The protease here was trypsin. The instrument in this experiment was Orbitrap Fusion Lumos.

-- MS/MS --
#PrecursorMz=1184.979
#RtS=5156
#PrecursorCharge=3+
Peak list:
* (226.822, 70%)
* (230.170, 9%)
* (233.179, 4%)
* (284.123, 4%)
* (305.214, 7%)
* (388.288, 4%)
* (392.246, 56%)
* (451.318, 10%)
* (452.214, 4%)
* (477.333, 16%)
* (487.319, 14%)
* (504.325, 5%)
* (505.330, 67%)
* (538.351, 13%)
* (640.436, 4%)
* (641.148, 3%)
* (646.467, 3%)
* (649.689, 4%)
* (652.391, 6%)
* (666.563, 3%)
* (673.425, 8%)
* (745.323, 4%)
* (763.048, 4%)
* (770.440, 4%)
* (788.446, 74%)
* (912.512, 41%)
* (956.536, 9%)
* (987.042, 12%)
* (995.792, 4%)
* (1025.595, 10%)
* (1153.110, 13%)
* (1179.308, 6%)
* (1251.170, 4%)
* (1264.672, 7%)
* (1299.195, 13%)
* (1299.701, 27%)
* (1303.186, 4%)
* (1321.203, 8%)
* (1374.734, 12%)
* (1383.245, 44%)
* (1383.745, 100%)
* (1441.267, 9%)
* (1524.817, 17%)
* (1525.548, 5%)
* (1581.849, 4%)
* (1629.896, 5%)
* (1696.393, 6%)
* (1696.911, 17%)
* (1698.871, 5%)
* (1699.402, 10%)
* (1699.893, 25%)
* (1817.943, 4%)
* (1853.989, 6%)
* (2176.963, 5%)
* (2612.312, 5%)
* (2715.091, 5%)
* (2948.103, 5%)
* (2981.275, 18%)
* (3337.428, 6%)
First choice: [TMTpro]-SIPADPAPELGLDTSRPIMYVLPYNSK[TMTpro] 0.90
PTMs: a TMTpro tag on the N-terminus and a TMTpro tag on K27
Theoretical neutral mass: 3551.9195 Da
Share of listed intensity explained: 68%
Cleavages seen: 11 of 26
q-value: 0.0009
Matched peaks: 284.12: int(PAD); 305.21: cleaved tag; 392.25: b1; 451.32: y1; 452.21: int(PADPA); 477.33: a2; 487.32: b2-H2O; 505.33: b2; 538.35: y2; 652.39: y3; 673.43: b4; 770.44: b5-H2O; 788.45: b5; 912.51: y5; 956.54: b7; 987.04: y14^2; 1025.60: y6; 1179.31: p-NH3^3; 1264.67: b21^2; 1299.20: y20^2; 1299.70: y20^2 13C; 1321.20: b22^2; 1374.73: y22-NH3^2; 1383.25: y22^2; 1383.75: y22^2 13C; 1524.82: y25^2